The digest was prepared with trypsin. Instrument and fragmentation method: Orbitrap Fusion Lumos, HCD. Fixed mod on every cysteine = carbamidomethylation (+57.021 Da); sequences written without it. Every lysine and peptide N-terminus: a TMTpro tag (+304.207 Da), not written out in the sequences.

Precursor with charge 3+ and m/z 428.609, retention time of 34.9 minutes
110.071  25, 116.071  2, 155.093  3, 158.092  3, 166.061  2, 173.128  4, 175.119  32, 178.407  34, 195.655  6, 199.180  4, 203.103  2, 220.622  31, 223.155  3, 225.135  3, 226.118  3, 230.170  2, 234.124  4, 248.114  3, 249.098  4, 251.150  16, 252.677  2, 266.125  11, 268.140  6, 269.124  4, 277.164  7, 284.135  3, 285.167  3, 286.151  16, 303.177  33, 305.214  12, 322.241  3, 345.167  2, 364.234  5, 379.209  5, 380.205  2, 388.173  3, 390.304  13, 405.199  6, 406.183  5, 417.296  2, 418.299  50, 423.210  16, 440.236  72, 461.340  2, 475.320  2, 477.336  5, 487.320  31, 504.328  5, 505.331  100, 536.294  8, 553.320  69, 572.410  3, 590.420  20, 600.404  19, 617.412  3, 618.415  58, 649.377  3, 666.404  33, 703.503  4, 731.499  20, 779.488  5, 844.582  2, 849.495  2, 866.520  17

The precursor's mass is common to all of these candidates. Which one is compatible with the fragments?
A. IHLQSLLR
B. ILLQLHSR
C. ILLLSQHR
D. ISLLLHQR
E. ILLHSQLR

D, sequence ISLLLHQR. Ion matches (b and y): 3 for A, 3 for B, 6 for C, 14 for D and 3 for E.

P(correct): 99%
Assignments: imm(H) at 110.071, y1-NH3 at 158.092, y1 at 175.119, y3++ at 220.622, LH-CO internal at 223.155, LH internal at 251.150, HQ internal at 266.125, y4++ at 277.164, y2-H2O at 285.167, y2-NH3 at 286.151, y2 at 303.177, intact tag at 305.214, LLH internal at 364.234, LHQ internal at 379.209, a1 at 390.304, b1 at 418.299, y3-NH3 at 423.210, y3 at 440.236, a2 at 477.336, b2-H2O at 487.320, b2 at 505.331, y4-NH3 at 536.294, y4 at 553.320, a3 at 590.420, b3-H2O at 600.404, b3 at 618.415, y5-NH3 at 649.377, y5 at 666.404, a4 at 703.503, b4 at 731.499, y6 at 779.488, b5 at 844.582, y7-NH3 at 849.495, y7 at 866.520